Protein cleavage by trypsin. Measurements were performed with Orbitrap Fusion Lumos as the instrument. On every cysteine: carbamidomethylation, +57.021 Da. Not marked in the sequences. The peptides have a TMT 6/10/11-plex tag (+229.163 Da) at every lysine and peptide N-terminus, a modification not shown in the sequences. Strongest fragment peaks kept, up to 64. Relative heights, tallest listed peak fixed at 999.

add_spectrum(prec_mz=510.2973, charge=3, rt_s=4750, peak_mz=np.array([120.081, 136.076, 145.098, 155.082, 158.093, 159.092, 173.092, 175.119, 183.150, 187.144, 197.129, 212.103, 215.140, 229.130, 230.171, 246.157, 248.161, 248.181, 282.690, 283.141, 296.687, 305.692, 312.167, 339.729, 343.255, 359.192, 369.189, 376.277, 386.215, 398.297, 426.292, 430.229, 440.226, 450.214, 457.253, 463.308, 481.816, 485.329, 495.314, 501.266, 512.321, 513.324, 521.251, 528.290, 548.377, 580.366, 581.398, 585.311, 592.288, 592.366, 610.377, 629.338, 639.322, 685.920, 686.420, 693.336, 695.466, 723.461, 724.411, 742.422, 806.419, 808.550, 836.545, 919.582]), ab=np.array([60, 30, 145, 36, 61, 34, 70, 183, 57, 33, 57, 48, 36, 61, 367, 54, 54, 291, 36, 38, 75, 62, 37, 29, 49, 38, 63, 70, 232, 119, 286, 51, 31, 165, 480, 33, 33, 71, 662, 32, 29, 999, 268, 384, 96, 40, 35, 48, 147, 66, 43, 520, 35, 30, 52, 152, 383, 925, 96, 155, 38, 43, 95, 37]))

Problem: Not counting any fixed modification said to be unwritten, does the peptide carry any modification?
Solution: Yes. Modification entry: oxidation on M11.

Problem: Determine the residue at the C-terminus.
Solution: It is arginine (R).

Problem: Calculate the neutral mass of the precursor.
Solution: Mass (neutral) 1527.870 Da, computed as (m/z − 1.00728) × 3.

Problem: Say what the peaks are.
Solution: 175.12 [y1]; 246.16 [y2]; 450.21 [y4]; 521.25 [y5]; 592.29 [y6]; 693.34 [y7]; 806.42 [y8]; 426.29 [b2]; 513.32 [b3]; 610.38 [b4]; 723.46 [b5]; 836.55 [b6]; 158.09 [y1-NH3]; 229.13 [y2-NH3]; 386.22 [y4-CH4SO]; 457.25 [y5-CH4SO]; 528.29 [y6-CH4SO]; 629.34 [y7-CH4SO]; 742.42 [y8-CH4SO]; 495.31 [b3-H2O]; 592.37 [b4-H2O]; 919.58 [b7-H2O]; 398.30 [a2]; 485.33 [a3]; 695.47 [a5]; 808.55 [a6]; 145.10 [internal TA-CO]; 155.08 [internal TA-H2O]; 173.09 [internal TA]; 187.14 [internal LT-CO]; 197.13 [internal LT-H2O]; 215.14 [internal LT]; 230.17 [tag ion]

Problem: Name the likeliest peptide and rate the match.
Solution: {"PVSPLLTAAGM[Oxidation]AR": "very strong"}

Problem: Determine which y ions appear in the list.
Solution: y1, y2, y4, y5, y6, y7 and y8.

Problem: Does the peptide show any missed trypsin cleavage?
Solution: No missed cleavages.

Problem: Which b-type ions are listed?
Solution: b2, b3, b4, b5 and b6.